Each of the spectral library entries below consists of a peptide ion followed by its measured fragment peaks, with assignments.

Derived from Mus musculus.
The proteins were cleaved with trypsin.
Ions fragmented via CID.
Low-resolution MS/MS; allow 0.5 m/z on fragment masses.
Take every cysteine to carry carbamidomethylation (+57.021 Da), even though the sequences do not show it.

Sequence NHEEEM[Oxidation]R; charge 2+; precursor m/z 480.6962
448.87/100
472.08/67 = precursor-H2O(2+)
463.82/56
709.25/53 = y5
440.34/52
472.70/43
252.14/35 = b2
454.90/35
423.76/32 = y6(2+)
322.14/25 = y2
235.11/24 = b2-NH3
463.20/23
639.17/20 = b5
580.14/20 = y4
710.25/19 = y5 iso1
358.81/18
431.56/16
258.16/13
428.85/12
422.75/12
381.11/10 = b3
645.21/10
622.14/8 = b5-NH3
581.17/7 = y4 iso1
691.26/7 = y5-H2O
451.10/7 = y3
640.17/6 = b5 iso1
391.84/6
432.29/5
253.06/5
364.13/5 = b3-NH3
516.22/5
646.23/5
510.07/5 = b4
786.42/4
175.14/4 = y1
217.15/4
190.05/4
323.16/4
716.37/4
363.08/3 = b3-H2O
692.23/3
584.20/3
236.09/2
452.07/2 = y3 iso1
623.14/2 = b5-NH3 iso1
493.13/2 = b4-NH3
717.23/2
189.16/2
382.05/2 = b3 iso1
218.09/2
359.68/2
442.58/2
585.12/2
207.05/2
701.83/2
627.30/2
394.56/2
435.23/2
387.34/2
441.58/2
602.25/2
468.04/2
605.14/2
Est. probability: 0.99

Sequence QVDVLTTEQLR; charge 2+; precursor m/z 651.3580
642.65/100 = precursor-H2O(2+)
1288.87/49
747.39/48 = y6
860.48/37 = y7
1289.88/31
425.21/22 = b4-NH3
633.84/22
1074.59/17 = y9
861.47/17 = y7 iso1
748.38/16 = y6 iso1
538.24/15 = b5-NH3
1287.92/15
1291.93/15
397.16/13
545.26/11 = y4
1292.77/10
735.46/9
625.10/8
1075.62/8 = y9 iso1
1130.10/8
416.21/8 = y3
442.17/7 = b4
646.30/7 = y5
615.30/7
555.29/7 = b5
882.24/6
834.85/6
639.36/5 = b6-NH3
732.89/5
1290.82/5
1127.54/4 = b10
426.20/4 = b4-NH3 iso1
616.31/4
288.24/4 = y2
398.20/4
539.26/4 = b5-NH3 iso1
546.23/3 = y4 iso1
994.04/3
722.37/3
308.41/3
836.20/3
343.18/3 = b3
1110.59/3 = b10-NH3
1104.65/3
326.15/3 = b3-NH3
868.13/3
424.18/3 = b4-H2O
919.94/3
869.19/2
1014.76/2
1030.52/2
959.50/2 = y8
851.49/2
1018.70/2
417.24/2 = y3 iso1
733.71/2
558.31/2
1131.43/2
536.59/2
471.39/2
736.62/2
228.17/2 = b2
1293.85/2
527.24/2 = y4-H2O
Est. probability: 0.99

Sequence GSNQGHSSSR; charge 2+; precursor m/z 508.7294
500.18/100
491.27/66
630.26/40 = y6
436.23/36 = y4
888.41/33
437.04/19
573.21/19 = y5
476.67/17
702.41/16
371.17/12 = y7-H2O(2+) or y7-NH3(2+)
581.23/11 = b6
428.19/10 = y8-H2O(2+) or y8-NH3(2+)
889.42/10
349.25/9 = y3
631.22/9 = y6 iso1
375.29/8
574.23/8 = y5 iso1
482.46/8
668.33/8 = b7
315.23/7
557.20/7
758.36/7 = y7
460.36/7
415.78/7
444.42/7
870.41/7
323.26/7
281.25/6
473.33/6
490.15/6
446.23/6
226.26/6
685.35/6
813.46/6
871.40/6
362.24/5
459.27/5
831.33/5
419.15/5
485.87/5
443.19/5
582.27/5 = b6 iso1
703.29/5
412.32/5
276.13/5
243.22/5
431.05/4
449.09/4
380.07/4
477.42/4
419.90/4
346.31/4
480.50/4
175.17/4 = y1
262.19/4 = y2
429.28/4
387.21/4 = b4
339.24/4
369.14/4 = b4-H2O
651.25/3 = b7-NH3
258.18/3
345.25/3
553.30/3 = a6
410.29/3
Est. probability: 0.99